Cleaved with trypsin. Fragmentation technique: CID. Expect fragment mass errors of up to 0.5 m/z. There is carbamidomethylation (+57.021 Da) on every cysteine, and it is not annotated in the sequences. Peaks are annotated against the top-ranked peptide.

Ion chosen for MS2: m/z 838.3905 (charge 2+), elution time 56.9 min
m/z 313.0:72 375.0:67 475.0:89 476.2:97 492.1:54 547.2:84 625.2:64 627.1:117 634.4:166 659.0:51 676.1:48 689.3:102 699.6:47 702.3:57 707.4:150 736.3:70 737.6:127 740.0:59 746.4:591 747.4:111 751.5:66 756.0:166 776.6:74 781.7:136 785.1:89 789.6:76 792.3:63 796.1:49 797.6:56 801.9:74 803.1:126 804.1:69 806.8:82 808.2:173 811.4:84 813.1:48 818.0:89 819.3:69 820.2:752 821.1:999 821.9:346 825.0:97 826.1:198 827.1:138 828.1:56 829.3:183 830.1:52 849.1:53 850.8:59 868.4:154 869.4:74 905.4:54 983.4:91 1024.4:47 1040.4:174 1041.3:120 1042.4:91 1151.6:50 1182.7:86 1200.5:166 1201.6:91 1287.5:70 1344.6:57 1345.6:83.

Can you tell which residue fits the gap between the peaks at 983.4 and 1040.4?
The match is glycine (G): gap 57.0, residue mass 57.0.

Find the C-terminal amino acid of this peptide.
Arginine, i.e. R.

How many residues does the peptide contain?
It contains 16 residues.

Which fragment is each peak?
547.2 = y5 | 634.4 = y6 | 868.4 = y8 | 983.4 = y9 | 492.1 = y9++ | 1040.4 = y10 | 1287.5 = y12 | 1344.6 = y13 | 746.4 = y14++ | 781.7 = y15++ | 808.2 = b8 | 1024.4 = b10-H2O | 476.2 = b5 or y4 | 1200.5 = y11 or b12 | 829.3 = prec-H2O++ | 869.4 = y8 13C | 1041.3 = y10 13C

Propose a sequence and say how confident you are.
1. LAFGSCGDSFSATSIR	very high, 99%

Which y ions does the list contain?
y5, y6, y8, y9, y10, y12, y13, y14 and y15.

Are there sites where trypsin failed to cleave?
There are none.

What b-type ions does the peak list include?
b8.